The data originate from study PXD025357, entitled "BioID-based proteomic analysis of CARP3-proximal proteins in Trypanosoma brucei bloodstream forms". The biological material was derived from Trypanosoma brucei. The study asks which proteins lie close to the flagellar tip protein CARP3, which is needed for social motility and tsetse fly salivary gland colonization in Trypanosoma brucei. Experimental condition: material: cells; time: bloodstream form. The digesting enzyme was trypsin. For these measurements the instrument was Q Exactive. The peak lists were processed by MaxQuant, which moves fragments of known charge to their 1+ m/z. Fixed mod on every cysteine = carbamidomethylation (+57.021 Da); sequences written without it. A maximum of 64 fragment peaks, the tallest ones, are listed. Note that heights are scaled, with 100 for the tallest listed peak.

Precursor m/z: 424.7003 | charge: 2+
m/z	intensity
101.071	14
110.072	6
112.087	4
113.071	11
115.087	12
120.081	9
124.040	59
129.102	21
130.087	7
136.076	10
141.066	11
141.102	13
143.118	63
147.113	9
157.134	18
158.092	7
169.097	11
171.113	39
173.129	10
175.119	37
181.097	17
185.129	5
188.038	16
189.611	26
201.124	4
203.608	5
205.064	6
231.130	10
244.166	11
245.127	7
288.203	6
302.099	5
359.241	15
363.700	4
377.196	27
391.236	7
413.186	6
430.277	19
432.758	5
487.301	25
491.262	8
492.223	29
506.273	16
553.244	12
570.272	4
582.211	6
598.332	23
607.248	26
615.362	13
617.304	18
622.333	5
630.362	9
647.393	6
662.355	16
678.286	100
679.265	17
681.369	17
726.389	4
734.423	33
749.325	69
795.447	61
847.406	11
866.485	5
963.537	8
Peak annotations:
* 175.119 = y1 +R
* 377.196 = y3 +MA
* 492.223 = y4 +D
* 607.248 = y5 +D
* 678.286 = y6 +A
* 749.325 = y7 +A
* 171.113 = b2 +VA
* 158.092 = y1-NH3
* 143.118 = a2
* 302.099 = internal ADD
* 112.087 = imm(R-NH3)
Putative peptide: VAADDMAR - confident
Molecular formula: C33H57N11O13S; Theoretical neutral mass: 847.3858 Da; Precursor mass error: +0.3 ppm; Organism: Trypanosoma brucei; Precursor neutral mass: 847.386 Da